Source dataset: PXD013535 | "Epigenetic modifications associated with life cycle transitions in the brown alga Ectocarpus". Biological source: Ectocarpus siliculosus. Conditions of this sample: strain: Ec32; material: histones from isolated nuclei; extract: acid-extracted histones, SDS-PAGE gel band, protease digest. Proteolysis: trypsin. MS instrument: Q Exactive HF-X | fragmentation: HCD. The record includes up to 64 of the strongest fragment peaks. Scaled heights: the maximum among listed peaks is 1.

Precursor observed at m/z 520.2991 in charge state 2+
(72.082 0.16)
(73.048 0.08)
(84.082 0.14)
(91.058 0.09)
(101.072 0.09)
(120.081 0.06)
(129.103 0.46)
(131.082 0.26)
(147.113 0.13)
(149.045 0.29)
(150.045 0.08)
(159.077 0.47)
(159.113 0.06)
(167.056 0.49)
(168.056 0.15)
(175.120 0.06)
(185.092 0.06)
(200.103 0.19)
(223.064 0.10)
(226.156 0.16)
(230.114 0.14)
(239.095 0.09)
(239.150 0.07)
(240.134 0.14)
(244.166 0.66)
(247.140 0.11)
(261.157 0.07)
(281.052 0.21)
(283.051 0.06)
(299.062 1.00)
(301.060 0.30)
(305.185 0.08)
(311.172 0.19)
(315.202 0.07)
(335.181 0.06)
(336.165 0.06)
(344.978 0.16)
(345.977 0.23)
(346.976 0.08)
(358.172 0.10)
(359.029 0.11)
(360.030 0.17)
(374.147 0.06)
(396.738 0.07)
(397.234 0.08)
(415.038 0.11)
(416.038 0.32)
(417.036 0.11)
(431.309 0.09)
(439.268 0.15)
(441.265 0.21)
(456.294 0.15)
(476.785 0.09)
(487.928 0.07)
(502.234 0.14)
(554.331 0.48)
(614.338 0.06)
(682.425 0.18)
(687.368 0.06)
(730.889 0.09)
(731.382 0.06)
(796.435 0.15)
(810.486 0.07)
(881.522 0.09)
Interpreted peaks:
147.113 y1 +K
244.166 y2 +P
315.202 y3 +A
554.331 y6 +PAA
682.425 y7 +K
810.486 y8 +Q
881.522 y9 +A
441.265 y9++
476.785 y10++ +A
159.077 b2 +SA
230.114 b3 +A
358.172 b4 +Q
796.435 b9
129.103 y1-H2O
226.156 y2-H2O
397.234 y8-NH3++
131.082 a2
240.134 PAA internal
311.172 PAAA internal
84.082 immonium K-NH3
101.072 immonium Q
Possible sequences:
- SAAQKPAAAPK - 99%
PTMs: none | Formula: C45H78N14O14 | Share of listed intensity explained: 41% | Bonds covered: 8 of 10 | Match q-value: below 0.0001 | Protein: Uncharacterized protein (Esi_0231_0015, D7FSC2) | Position in protein: 490-500 | Taxon: Ectocarpus siliculosus | Neutral mass: 1038.584 Da | Order taken from the database: P6-A8